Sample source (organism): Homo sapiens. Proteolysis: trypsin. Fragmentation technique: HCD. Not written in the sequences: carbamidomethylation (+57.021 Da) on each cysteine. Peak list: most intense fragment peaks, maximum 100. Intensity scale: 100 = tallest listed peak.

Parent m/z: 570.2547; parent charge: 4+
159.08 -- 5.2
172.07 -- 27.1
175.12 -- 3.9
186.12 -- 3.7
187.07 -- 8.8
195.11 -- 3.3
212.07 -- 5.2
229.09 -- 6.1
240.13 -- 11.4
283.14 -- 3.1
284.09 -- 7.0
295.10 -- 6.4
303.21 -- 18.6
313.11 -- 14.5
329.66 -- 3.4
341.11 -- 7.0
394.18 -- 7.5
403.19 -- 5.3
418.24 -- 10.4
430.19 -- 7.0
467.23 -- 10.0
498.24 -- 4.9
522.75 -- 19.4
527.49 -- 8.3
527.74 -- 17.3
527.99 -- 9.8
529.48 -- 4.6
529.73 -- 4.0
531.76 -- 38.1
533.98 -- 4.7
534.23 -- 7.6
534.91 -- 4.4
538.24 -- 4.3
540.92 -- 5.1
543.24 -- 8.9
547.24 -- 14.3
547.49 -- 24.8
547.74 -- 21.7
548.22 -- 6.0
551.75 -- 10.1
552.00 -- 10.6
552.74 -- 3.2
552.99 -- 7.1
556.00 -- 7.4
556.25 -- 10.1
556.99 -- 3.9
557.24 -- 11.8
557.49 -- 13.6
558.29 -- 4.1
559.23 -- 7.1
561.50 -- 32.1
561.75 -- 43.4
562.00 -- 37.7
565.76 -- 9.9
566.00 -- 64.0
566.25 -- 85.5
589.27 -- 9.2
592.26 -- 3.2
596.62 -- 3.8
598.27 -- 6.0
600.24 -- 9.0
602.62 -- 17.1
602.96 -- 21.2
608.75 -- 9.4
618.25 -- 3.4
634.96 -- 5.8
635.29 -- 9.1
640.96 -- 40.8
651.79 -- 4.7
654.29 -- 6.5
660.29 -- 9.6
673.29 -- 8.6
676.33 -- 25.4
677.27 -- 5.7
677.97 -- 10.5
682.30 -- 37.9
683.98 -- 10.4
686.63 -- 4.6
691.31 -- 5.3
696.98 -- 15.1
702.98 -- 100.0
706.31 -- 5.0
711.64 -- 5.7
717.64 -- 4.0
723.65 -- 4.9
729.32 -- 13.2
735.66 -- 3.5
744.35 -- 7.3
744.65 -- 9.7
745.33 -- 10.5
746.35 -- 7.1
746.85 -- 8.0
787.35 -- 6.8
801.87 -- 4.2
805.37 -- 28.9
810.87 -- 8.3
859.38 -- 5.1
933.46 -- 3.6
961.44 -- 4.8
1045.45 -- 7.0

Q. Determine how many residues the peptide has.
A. It contains 20 residues.

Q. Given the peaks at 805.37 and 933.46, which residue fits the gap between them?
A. The gap equals 128.09 and corresponds to lysine (K), which has a residue mass of 128.09.

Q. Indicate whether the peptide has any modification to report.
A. No modification to report.

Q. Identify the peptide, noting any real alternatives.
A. GNGEDGKEKGEDEKEEEDRK (probable, 90%)

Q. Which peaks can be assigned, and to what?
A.
| m/z | ion |
|---|---|
| 702.98 | y18(3+) |
| 566.25 | prec-NH3(4+)+i |
| 566.00 | prec-NH3(4+) |
| 640.96 | y16(3+) |
| 531.76 | y8(2+) |
| 682.30 | y11(2+) |
| 805.37 | y6 |
| 172.07 | b2 |
| 676.33 | y5 |
| 602.96 | y15(3+)+i |
| 522.75 | y8-H2O(2+) |
| 303.21 | y2 |
| 527.74 | y18(4+)+i |
| 602.62 | y15(3+) |
| 418.24 | y3 |
| 683.98 | y17(3+) |
| 556.25 | y19(4+)+i |
| 467.23 | y7(2+) |
| 565.76 | prec-H2O(4+) |
| 527.99 | y18(4+)+2i |
| 608.75 | b12(2+) |
| 589.27 | y9(2+) |
| 600.24 | b12-NH3(2+) |
| 187.07 | internal GE |
| 810.87 | y13(2+) |
| 527.49 | y18(4+) |
| 746.85 | y12(2+)+i |
| 394.18 | y6-H2O(2+) |
| 556.00 | y19(4+) |
| 746.35 | y12(2+) |
| 1045.45 | y18-NH3(2+) |
| 341.11 | b4-NH3 |
| 430.19 | internal EDGK |
| 787.35 | y6-H2O |
| 229.09 | b3 |
| 403.19 | y6(2+) |
| 212.07 | b3-NH3 |
| 159.08 | internal GE-CO |
| 540.92 | y13(3+) |
| 801.87 | y13-H2O(2+) |
| 186.12 | internal GK |
| 933.46 | y7 |
| 329.66 | y5-H2O(2+) |